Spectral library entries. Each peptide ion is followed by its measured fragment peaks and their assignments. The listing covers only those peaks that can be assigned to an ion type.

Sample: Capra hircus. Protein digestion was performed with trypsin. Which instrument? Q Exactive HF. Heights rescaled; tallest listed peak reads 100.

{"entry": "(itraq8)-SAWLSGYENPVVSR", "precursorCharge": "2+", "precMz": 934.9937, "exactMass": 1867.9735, "mz_values": [136.076,158.092,159.092,169.134,175.119,197.129,296.199,311.171,344.191,361.224,364.243,392.241,435.282,445.270,463.280,557.339,621.362,649.361,654.353,671.389,762.444,1020.529,1107.551,1108.564,1220.630,1406.685], "intensity_values": [45,20,41,39,83,29,30,15,15,17,20,95,25,36,100,68,47,58,22,49,24,23,58,68,28,27], "assignment": ["imm. Y","y1-17","imm. W","int(PV-28)","y1","int(PV)","int(PVV)","int(NPV)","y3-17","y3","a1","b1","a2","b2-18","b2","y5","a3","b3","y6-17","y6","b4","y9","y10","y10+i","y11","y12"]}
Posterior probability: 99%